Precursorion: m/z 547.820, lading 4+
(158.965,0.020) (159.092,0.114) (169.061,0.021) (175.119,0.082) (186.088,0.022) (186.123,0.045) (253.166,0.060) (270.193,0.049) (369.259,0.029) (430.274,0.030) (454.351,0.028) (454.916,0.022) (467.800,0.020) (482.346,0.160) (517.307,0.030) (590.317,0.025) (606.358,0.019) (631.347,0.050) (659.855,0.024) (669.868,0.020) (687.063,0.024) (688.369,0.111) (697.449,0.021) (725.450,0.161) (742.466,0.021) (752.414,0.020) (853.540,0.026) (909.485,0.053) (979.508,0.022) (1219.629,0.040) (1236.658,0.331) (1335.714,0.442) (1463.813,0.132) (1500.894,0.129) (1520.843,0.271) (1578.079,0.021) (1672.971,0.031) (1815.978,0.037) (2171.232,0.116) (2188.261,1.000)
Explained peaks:
- 159.092: Imm-W
- 175.119: y1
- 186.123: int(GK)
- 253.166: b2-NH3
- 270.193: b2
- 369.259: b3
- 430.274: y4
- 454.351: a4
- 467.800: b8-H2O²⁺
- 482.346: b4
- 517.307: y5
- 631.347: y6
- 659.855: y12-NH3²⁺
- 688.369: y7
- 697.449: a6
- 725.450: b6
- 752.414: y14-NH3²⁺
- 853.540: b7
- 979.508: y9
- 1219.629: y11-NH3
- 1236.658: y11
- 1335.714: y12
- 1463.813: y13
- 1500.894: b12
- 1520.843: y14
- 1815.978: b16
- 2188.261: precursor
Peptide call: IRVIWGKVTRPH(cam)GNSGVVR (70%)

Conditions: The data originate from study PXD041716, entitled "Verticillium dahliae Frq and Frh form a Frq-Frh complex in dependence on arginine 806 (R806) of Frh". The sample material stems from Verticillium dahliae JR2. Experimental condition: strain: JR2; material: mycelium; medium: simulated xylem medium; time: 2 days; extract: GFP pull-down eluate. Protease used: trypsin. Run on Q Exactive HF. Fragments with a clear isotope pattern were recalculated as singly charged ions.